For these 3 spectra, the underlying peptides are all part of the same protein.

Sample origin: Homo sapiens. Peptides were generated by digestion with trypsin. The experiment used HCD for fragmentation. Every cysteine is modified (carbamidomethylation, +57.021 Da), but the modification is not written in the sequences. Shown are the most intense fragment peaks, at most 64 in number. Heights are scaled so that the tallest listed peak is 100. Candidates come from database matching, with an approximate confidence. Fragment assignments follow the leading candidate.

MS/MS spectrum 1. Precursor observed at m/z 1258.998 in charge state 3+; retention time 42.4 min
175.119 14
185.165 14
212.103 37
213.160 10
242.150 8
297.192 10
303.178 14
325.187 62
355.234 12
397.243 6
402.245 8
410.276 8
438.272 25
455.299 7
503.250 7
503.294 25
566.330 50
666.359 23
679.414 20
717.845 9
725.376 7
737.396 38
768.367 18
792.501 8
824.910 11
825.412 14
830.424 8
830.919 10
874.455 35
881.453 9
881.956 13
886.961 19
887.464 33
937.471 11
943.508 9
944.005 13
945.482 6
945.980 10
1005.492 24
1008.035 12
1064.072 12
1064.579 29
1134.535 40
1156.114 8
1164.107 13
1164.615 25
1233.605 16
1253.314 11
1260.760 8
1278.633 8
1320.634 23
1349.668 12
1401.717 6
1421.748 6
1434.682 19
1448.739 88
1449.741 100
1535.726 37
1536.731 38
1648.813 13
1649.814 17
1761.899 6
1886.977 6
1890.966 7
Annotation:
175.119: y(1)
303.178: y(2)
402.245: y(3)
503.294: y(4)
666.359: y(5)
737.396: y(6)
874.455: y(7)
1005.492: y(8)
503.250: y(8)^2
1134.535: y(9)
1233.605: y(10)
1320.634: y(11)
1434.682: y(12)
717.845: y(12)^2
1535.726: y(13)
768.367: y(13)^2
1648.813: y(14)
824.910: y(14)^2
1761.899: y(15)
881.453: y(15)^2
945.482: y(16)^2
1164.107: y(20)^2
213.160: b(2)
1278.633: b(12)
1349.668: b(13)
1448.739: b(14)
830.424: b(16)^2
886.961: b(17)^2
943.508: b(18)^2
1064.072: b(20)^2
397.243: b(4)-H2O
185.165: a(2)
1253.314: precursor-NH3^3
212.103: int. PN
242.150: int. IQ
325.187: int. PNL
355.234: int. LIQ
438.272: int. PNLI
566.330: int. PNLIQ
679.414: int. PNLIQL
825.412: y(14)^2 M+1
830.919: b(16)^2 M+1
881.956: y(15)^2 M+1
887.464: b(17)^2 M+1
944.005: b(18)^2 M+1
945.980: y(16)^2 M+1
1064.579: b(20)^2 M+1
1164.615: y(20)^2 M+1
1449.741: b(14) M+1
1536.731: y(13) M+1
1649.814: y(14) M+1
Sequences that fit: {"VLTTAGSYVRDDAVPNLIQLITNSVEMHAYTVQR": "very high, 99%"}

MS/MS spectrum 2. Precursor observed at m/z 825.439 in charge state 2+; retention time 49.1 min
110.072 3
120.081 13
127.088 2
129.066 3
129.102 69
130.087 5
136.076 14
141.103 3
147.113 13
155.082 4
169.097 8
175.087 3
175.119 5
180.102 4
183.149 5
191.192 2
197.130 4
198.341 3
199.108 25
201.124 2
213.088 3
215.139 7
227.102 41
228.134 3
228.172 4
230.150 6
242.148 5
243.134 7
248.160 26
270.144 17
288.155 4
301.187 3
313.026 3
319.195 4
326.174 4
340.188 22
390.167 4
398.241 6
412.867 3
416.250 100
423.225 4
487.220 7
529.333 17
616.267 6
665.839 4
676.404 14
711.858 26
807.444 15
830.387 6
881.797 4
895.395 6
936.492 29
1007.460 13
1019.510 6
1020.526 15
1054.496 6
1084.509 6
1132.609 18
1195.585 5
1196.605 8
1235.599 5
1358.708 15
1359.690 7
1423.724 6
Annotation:
147.113: y(1)
248.160: y(2)
319.195: y(3)
416.250: y(4)
529.333: y(5)
676.404: y(6)
807.444: y(7)
936.492: y(8)
1196.605: y(10)
711.858: y(12)^2
228.172: b(2)
129.102: y(1)-H2O
130.087: y(1)-NH3
230.150: y(2)-H2O
301.187: y(3)-H2O
398.241: y(4)-H2O
1132.609: y(10)-CH4SO
1358.708: y(12)-CH4SO
141.103: int. PA-CO
169.097: int. PA
197.130: int. VP
199.108: int. PE-CO
215.139: int. EL-CO
227.102: int. PE
243.134: int. EL
270.144: int. PAT
326.174: int. VPE
340.188: int. PEL
390.167: int. ELM(+15.99)
487.220: int. PELM(+15.99)
616.267: int. PELM(+15.99)E
120.081: immonium F
Sequences that fit: {"KVPELM(+15.99)EMFLPATK": "very high, 99%"}

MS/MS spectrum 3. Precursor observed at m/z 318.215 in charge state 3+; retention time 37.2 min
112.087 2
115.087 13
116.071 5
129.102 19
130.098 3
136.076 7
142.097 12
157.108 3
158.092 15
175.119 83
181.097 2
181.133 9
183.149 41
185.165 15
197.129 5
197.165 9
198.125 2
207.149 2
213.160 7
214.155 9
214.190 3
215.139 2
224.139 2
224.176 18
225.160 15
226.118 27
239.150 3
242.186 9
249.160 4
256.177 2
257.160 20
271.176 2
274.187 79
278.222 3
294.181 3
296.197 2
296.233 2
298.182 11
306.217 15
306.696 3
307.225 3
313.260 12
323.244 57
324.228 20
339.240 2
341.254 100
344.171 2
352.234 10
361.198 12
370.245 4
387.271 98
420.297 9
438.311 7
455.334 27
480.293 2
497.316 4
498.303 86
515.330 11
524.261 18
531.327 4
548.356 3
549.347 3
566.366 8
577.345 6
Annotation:
175.119: y(1)
274.187: y(2)
387.271: y(3)
515.330: y(4)
306.696: y(5)^2
242.186: b(2)
341.254: b(3)
438.311: b(4)
566.366: b(5)
157.108: y(1)-H2O
158.092: y(1)-NH3
256.177: y(2)-H2O
257.160: y(2)-NH3
370.245: y(3)-NH3
497.316: y(4)-H2O
498.303: y(4)-NH3
298.182: y(5)-NH3^2
224.176: b(2)-H2O
225.160: b(2)-NH3
323.244: b(3)-H2O
324.228: b(3)-NH3
420.297: b(4)-H2O
548.356: b(5)-H2O
214.190: a(2)
313.260: a(3)
185.165: int. LV-CO
197.129: int. VP
198.125: int. PQ-CO
213.160: int. LV
226.118: int. PQ
112.087: immonium R-NH3
Sequences that fit: {"KLVPQLVR": "very high, 99%"}

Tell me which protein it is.
AP-1 complex subunit gamma-1 (AP1G1, O43747).

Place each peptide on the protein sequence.
KVPELMEMFLPATK (167-180), KLVPQLVR (214-221), VLTTAGSYVRDDAVPNLIQLITNSVEMHAYTVQR (425-458).

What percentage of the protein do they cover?
A total of 56 of 822 residues (7%).